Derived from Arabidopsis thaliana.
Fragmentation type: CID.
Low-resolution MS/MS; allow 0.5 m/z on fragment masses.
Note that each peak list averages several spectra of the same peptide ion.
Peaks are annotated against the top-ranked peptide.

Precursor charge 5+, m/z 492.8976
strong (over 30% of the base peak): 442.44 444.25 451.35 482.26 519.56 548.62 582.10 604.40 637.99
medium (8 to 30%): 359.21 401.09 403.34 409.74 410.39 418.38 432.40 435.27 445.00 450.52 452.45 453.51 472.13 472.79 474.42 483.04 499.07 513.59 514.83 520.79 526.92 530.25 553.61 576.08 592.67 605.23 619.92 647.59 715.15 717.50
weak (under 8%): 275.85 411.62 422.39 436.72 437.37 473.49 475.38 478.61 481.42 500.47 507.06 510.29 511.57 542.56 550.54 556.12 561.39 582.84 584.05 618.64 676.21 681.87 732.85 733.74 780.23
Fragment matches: 451.35 y1+, 442.44 y2++, 499.07 y3++, 519.56 y9+++, 548.62 y10+++, 582.10 y11+++, 619.92 y12+++, 418.38 b1+, 604.40 b3+, 717.50 b4+, 482.26 b7++, 510.29 b8++, 452.45 y1+ iso1, 605.23 b3+ iso1
Proposed peptide: [iTRAQ8plex]-IGEITSGGFSPNLK[iTRAQ8plex]K[iTRAQ8plex] - 99%
Modifications: an iTRAQ 8-plex tag on the N-terminus, an iTRAQ 8-plex tag on K14 and an iTRAQ 8-plex tag on K15 | Formula: C90[13C]21H186N27[15N]3O31 | Matched intensity: 44% | Bonds covered: 10 of 14 | Source protein: Aminomethyltransferase, mitochondrial (GDCST, O65396) | Position in protein: 349-363 | Order not fixed by the main ion series: G2-E3, F9-N12